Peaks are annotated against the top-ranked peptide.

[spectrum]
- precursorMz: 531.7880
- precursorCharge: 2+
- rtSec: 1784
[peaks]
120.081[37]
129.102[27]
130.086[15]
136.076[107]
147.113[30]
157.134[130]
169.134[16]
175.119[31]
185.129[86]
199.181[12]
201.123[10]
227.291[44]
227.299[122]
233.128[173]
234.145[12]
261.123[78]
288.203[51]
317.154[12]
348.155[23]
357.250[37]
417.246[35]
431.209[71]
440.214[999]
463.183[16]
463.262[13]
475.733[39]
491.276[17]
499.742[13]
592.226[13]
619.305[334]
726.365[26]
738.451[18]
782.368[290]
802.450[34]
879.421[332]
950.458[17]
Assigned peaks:
- 147.113: y1 +K
- 357.250: y3 +PI
- 802.450: y7
- 261.123: b2 +M(ox)L
- 129.102: y1-H2O
- 130.086: y1-NH3
- 738.451: y7-CH4SO
- 233.128: a2
Peptide candidates:
  M(ox)LGM(ox)QIPIK	0.90
Formula: C46H83N11O13S2 | Theoretical neutral mass: 1061.5613 Da | Error: +0.1 ppm | Backbone bonds with an ion: 3 of 8

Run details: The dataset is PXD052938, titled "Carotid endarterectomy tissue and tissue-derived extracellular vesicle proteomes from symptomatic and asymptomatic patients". Sample species: Homo sapiens. Proteolytic enzyme: trypsin. For these measurements the instrument was Orbitrap Exploris 480 and fragmentation was done by HCD.